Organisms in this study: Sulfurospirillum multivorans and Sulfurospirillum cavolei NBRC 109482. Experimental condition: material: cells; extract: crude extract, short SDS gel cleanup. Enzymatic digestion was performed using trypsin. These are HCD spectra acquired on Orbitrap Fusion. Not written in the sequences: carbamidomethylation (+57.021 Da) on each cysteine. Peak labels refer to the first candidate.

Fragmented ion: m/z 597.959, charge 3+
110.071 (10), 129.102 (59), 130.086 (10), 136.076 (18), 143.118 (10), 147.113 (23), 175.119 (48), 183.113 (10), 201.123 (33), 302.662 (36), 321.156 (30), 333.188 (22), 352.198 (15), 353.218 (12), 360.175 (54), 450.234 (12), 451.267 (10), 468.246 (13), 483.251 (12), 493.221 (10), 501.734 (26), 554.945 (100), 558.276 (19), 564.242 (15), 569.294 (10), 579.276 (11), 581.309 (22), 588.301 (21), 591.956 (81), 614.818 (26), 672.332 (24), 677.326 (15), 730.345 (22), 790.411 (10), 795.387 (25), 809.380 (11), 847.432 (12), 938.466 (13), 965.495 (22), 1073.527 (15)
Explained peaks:
175.12: y1
333.19: y3
302.66: y5^2
360.18: y6^2
501.73: y9^2
558.28: y10^2
614.82: y11^2
672.33: y12^2
554.95: y14^3
564.24: b4
677.33: b5
790.41: b6
847.43: b7
1073.53: b9
730.35: b12^2
809.38: b14^2
493.22: y9-17^2
591.96: parent-18^3
136.08: immonium Y
Top hit: EYRDIIGPEDRDSAR
Certainty: near certain, 99%
PTMs: none
Monoisotopic mass: 1790.8547 Da
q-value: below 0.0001
From protein: NADH-quinone oxidoreductase subunit C (nuoC, A0AA86AJM8)
Protein positions: 196-210
Organism: Sulfurospirillum multivorans
Observed mass: 1790.855 Da